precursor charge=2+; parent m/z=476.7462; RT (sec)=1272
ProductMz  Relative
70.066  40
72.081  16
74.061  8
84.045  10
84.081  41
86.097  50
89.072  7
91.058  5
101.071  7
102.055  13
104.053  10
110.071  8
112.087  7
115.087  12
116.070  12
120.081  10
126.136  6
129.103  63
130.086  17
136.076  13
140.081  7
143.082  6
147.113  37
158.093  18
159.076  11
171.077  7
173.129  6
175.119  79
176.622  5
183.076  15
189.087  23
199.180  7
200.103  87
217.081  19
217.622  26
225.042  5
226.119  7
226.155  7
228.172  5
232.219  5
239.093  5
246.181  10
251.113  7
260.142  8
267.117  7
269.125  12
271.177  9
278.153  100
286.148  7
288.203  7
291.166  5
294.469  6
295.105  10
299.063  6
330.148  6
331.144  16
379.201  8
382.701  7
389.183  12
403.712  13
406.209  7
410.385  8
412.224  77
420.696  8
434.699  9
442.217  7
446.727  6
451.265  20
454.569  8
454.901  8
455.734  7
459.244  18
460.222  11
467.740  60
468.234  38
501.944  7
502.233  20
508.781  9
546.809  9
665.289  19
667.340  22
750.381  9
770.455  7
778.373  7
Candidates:
1. ERSEYLR	0.98
Monoisotopic mass: 951.4774 Da
Matched intensity: 35%
Backbone bonds with an ion: 5 of 6
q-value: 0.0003
Residues the ladder does not order: S3-E4
Ion assignments: 175.12 = y1, 412.22 = y6²⁺, 467.74 = parent-H2O²⁺, 86.10 = imm L/I, 468.23 = parent-NH3²⁺, 667.34 = y5, 451.27 = y3, 665.29 = b5, 158.09 = y1-NH3, 403.71 = y6-NH3²⁺, 136.08 = imm Y, 102.06 = a1, 269.13 = b2-NH3, 84.05 = imm E-H2O, 271.18 = y2-NH3, 750.38 = a6, 778.37 = b6, 112.09 = imm R-NH3, 288.20 = y2, 286.15 = b2

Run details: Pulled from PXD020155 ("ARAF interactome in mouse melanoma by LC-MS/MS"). Source organism: Mus musculus. The sample: strain: NRAS-mutated mouse melanoma cells; material: cultured melanoma cells; medium: HAM F-12 with 10% fetal bovine serum; extract: anti-ARAF immunoprecipitation, on-bead tryptic digest. Digestion was done with trypsin. How were the spectra acquired? On Q Exactive HF-X, using HCD.